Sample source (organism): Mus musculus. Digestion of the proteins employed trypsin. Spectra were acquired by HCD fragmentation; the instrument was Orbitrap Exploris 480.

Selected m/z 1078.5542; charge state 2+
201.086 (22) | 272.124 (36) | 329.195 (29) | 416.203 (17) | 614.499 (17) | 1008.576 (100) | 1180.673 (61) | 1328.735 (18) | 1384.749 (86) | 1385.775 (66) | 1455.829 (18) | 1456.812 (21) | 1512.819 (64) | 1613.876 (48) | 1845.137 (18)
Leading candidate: AEAEAATGAGFTAPQIELVGPR
Confidence in the match: 45%
Next best: AEAEAATGAGFTAPQLELVGPR, probability 45%
These differ only by I and L, which have the same mass.
Marked peaks (best match):
201.086 → b2
272.124 → b3
329.195 → y3
1008.576 → y9
1180.673 → y11
1384.749 → y13
1512.819 → y15
1613.876 → y16